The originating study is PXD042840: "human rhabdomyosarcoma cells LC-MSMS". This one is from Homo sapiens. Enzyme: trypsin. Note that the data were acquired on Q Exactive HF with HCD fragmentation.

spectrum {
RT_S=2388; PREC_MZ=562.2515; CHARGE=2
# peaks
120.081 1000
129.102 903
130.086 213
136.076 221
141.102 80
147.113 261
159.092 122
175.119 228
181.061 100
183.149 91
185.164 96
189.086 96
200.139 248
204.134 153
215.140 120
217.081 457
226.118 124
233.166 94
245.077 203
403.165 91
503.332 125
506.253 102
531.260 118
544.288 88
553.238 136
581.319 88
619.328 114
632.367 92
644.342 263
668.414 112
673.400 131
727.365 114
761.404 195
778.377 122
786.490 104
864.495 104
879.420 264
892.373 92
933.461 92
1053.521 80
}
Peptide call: DETEFYLGK + a sodium ion in place of a proton (+21.982 Da) (site open)
Match probability: 0.90
Close rivals: none
Species: Homo sapiens
Precursor neutral mass: 1122.488 Da
Fragment annotation:
147.113 y1
204.134 y2
778.377 y6
879.420 y7
245.077 b2
129.102 y1-H2O
130.086 y1-NH3
217.081 a2
120.081 imm F
136.076 imm Y